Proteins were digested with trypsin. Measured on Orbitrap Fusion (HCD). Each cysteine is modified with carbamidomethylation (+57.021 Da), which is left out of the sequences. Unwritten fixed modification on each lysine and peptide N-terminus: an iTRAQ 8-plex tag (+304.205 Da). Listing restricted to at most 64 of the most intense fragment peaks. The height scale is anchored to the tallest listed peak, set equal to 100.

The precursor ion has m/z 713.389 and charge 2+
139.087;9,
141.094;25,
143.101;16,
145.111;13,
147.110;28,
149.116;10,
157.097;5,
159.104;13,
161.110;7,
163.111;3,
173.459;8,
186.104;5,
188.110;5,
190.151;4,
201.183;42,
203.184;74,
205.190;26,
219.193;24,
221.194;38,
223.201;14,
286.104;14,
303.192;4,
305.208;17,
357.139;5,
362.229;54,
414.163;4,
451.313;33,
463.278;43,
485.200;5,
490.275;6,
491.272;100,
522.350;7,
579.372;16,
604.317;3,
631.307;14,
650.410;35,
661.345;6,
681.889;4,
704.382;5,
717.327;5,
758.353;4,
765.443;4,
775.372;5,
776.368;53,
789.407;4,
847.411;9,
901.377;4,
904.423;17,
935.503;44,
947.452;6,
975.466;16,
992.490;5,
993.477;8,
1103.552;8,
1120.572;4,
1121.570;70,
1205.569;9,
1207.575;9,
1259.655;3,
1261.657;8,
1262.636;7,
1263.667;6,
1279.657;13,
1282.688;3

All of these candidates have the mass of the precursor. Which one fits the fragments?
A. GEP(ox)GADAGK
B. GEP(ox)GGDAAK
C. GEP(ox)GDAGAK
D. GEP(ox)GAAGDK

Result: C, GEP(ox)GDAGAK.

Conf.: 90%
Peak assignments: 491.272 b2 | 362.229 b1 | 776.368 b5 | 935.503 y7 | 463.278 a2 | 650.410 y4 | 451.313 y1 | 305.208 tag ion | 904.423 b7 | 579.372 y3 | 975.466 b8 | 847.411 b6 | 522.350 y2 | 661.345 b4 | 357.139 internal P(ox)GDA | 704.382 parent-H2O 2+ | 765.443 y5 | 758.353 b5-H2O | 604.317 b3